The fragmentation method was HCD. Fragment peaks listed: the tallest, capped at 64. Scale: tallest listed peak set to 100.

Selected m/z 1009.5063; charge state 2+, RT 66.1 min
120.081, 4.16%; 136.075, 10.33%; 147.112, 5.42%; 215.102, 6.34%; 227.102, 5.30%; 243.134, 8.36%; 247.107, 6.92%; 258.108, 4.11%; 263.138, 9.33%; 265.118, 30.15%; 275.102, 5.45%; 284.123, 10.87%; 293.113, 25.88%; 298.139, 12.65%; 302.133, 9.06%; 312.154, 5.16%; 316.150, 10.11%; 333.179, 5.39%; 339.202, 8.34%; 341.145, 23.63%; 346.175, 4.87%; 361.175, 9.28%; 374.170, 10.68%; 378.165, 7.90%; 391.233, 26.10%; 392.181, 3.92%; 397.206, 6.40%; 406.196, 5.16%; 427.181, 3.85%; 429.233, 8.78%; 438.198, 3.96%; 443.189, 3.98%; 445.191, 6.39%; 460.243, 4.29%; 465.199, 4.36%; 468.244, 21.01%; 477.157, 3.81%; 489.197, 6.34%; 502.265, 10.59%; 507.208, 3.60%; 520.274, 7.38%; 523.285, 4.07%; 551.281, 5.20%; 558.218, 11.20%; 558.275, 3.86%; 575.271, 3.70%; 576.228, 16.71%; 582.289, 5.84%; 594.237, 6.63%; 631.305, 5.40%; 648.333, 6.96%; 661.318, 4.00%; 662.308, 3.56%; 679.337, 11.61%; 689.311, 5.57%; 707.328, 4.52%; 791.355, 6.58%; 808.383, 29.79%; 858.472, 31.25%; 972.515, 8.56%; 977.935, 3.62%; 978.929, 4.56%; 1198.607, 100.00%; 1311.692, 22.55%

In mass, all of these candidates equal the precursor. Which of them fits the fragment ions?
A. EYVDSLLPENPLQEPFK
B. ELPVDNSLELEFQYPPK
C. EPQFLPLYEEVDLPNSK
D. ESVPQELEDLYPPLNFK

Chosen: A (EYVDSLLPENPLQEPFK).

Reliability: firm
Peaks accounted for: immonium F at 120.081 | immonium Y at 136.075 | y1+ at 147.112 | internal VD at 215.102 | internal PE at 227.102 | internal QE at 258.108 | internal YV at 263.138 | a2+ at 265.118 | b2-H2O+ at 275.102 | internal VDS-H2O at 284.123 | b2+ at 293.113 | internal DSL-H2O at 298.139 | internal VDS at 302.133 | internal DSL at 316.150 | internal PLQ at 339.202 | internal PEN at 341.145 | b3-H2O+ at 374.170 | internal YVD at 378.165 | y3+ at 391.233 | b3+ at 392.181 | internal DSLL at 429.233 | internal PENP at 438.198 | internal YVDS at 465.199 | internal PLQE at 468.244 | b4-H2O+ at 489.197 | y4-H2O+ at 502.265 | b4+ at 507.208 | y4+ at 520.274 | y9++ at 551.281 | b5-H2O+ at 576.228 | b5+ at 594.237 | y5-NH3+ at 631.305 | y5+ at 648.333 | internal PENPLQ at 679.337 | b6-H2O+ at 689.311 | b6+ at 707.328 | y7+ at 858.472 | y8+ at 972.515 | y10+ at 1198.607 | y11+ at 1311.692